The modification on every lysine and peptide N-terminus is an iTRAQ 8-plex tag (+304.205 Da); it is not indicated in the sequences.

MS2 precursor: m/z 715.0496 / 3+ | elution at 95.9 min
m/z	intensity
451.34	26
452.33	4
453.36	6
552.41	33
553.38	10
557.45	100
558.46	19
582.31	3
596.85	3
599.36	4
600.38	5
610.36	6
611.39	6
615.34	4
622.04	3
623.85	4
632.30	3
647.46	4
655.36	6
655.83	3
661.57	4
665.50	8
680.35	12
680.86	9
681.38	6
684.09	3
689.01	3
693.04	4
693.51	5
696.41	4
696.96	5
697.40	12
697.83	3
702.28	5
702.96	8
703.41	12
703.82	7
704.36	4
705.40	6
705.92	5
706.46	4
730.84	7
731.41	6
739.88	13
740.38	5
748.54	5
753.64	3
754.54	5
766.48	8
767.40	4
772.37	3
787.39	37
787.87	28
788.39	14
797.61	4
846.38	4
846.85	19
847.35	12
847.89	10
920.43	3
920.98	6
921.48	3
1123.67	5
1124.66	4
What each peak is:
y1: 451.34
y2: 552.41
y3: 665.50
y4: 766.48
b11 2+: 739.88
b13 2+: 846.85
y4-H2O: 748.54
b10-H2O 2+: 680.35
b12-H2O 2+: 787.39
y1 13C: 452.33
y2 13C: 553.38
y4 13C: 767.40
Shortlist: {"DSTYSMSSTLTLTK": 0.90}
Modified residues: only the fixed ones; Molecular formula: C78[13C]14H155N21[15N]2O32S; Monoisotopic mass: 2142.1340 Da; Precursor error: -3.3 ppm; Intensity explained: 30%; Cleavages seen: 4 of 13; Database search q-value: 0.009; Measured neutral mass: 2142.127 Da

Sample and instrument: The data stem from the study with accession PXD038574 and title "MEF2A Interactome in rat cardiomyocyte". Sample organism: Rattus norvegicus. Sample details: strain: Sprague Dawley; material: primary neonatal cardiomyocytes; treatment: anti-Flag immunoprecipitation; medium: DMEM/F12 with 10% fetal bovine serum; mixed conditions: 3 Flag-MEF2A transfected and 3 non-transfected control IPs. Digestion of the proteins employed trypsin. The mass spectrometer used was Orbitrap Fusion, with CID as the fragmentation method. The fragment scans are low resolution (about ±0.5 m/z).